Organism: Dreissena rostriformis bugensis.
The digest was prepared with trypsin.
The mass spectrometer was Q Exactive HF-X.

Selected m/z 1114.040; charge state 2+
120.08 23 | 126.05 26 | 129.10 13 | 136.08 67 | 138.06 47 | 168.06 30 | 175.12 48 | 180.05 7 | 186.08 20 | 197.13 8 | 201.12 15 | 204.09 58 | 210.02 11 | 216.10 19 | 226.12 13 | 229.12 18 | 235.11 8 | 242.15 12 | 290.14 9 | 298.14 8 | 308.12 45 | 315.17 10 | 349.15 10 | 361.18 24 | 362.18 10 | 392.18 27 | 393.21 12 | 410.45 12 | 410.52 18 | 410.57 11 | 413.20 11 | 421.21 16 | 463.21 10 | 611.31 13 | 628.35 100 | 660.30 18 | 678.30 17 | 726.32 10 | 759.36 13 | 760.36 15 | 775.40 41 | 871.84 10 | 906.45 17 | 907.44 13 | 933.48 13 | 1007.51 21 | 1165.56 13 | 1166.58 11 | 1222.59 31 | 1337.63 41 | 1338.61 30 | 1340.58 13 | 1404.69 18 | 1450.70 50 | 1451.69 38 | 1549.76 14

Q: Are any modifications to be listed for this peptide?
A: Yes (formylation on S9).

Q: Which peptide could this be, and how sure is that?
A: DLYANTVLS(+27.99)GGTTMFPGIADR
Match confidence: 90%
Runners-up: none close

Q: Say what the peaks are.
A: imm(F) (120.08) | imm(Y) (136.08) | y1 (175.12) | a2 (201.12) | int(NT) (216.10) | b2 (229.12) | int(YA) (235.11) | int(GIA) (242.15) | y2 (290.14) | int(NTV) (315.17) | y3 (361.18) | b3 (392.18) | y6-NH3 (611.31) | y6 (628.35) | b6-H2O (660.30) | b6 (678.30) | b7-H2O (759.36) | b7-NH3 (760.36) | y7 (775.40) | y8 (906.45) | y9 (1007.51) | y11 (1165.56) | y12 (1222.59) | y13 (1337.63) | y14 (1450.70) | y15 (1549.76)

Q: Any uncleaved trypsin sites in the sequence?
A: Zero missed sites.